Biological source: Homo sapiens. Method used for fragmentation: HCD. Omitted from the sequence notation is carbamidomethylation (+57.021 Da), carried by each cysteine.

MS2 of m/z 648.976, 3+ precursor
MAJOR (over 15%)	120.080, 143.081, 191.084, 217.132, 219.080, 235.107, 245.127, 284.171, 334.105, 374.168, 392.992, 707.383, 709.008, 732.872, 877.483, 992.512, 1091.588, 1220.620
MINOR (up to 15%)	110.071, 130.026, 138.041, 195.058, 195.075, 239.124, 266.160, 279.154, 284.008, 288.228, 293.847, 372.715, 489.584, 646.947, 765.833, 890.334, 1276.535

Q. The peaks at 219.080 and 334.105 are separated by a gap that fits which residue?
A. The residue mass of aspartate (D) is 115.027, which matches the gap of 115.025.

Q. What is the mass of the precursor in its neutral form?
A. In daltons, 1943.906, from (m/z − 1.00728) × 3.

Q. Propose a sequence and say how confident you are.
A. SMDFPFEVDGLLFYHK, very high, 99%

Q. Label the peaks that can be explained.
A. 284.171 [y2], 707.383 [y5], 877.483 [y7], 992.512 [y8], 1091.588 [y9], 1220.620 [y10], 732.872 [y12^2+], 219.080 [b2], 334.105 [b3], 266.160 [y2-H2O], 191.084 [a2], 217.132 [FP-CO internal], 245.127 [FP internal], 374.168 [PFE internal], 110.071 [imm H], 120.080 [imm F]

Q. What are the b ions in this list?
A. b2 and b3.

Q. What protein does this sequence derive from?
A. Snurportin-1 (SNUPN, O95149), residues 247 to 262.